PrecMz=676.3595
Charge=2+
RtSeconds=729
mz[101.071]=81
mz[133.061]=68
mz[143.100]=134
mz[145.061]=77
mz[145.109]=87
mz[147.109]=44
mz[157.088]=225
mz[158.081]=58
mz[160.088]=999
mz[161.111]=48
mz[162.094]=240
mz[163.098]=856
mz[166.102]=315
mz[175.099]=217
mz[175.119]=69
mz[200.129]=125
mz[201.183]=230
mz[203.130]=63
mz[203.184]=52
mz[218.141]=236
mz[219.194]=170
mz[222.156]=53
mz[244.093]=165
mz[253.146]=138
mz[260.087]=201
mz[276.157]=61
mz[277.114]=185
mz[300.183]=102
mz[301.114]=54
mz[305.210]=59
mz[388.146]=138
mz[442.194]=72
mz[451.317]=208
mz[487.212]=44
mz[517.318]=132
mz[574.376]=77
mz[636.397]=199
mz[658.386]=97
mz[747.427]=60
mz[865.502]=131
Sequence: SGDQVTQGQK[iTRAQ8plex] 99%
Modified residues: an iTRAQ 8-plex tag on K10
Monoisotopic mass: 1350.7046 Da
Mass error: -0.1 ppm
Share of listed intensity explained: 18%
Bond coverage: 6 of 9
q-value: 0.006
Protein match: Putative HlyD family secretion protein (MAE_40900, B0JR43)
Protein's organism: Microcystis aeruginosa
Measured neutral mass: 1350.704 Da
Assigned peaks: [(101.071, "Q immonium"), (145.061, "b2"), (260.087, "b3"), (305.210, "cleaved tag"), (388.146, "b4"), (451.317, "y1"), (487.212, "b5"), (636.397, "y3"), (747.427, "y4-NH3"), (865.502, "y5")]

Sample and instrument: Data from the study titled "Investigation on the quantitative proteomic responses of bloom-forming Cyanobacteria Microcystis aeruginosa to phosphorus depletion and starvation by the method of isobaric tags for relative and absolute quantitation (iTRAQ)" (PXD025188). Organism: Microcystis aeruginosa. The sample: strain: FACHB-905; material: cells; medium: BG-11 with varied phosphorus; time: 7 days; mixed conditions: phosphorus 5.4 mg/L (2 replicates), 0.054 mg/L (3 replicates), 0 mg/L (3 replicates); fraction: SCX fraction 6. Proteins were digested with trypsin. Mass spectrometer Q Exactive HF, fragmentation HCD.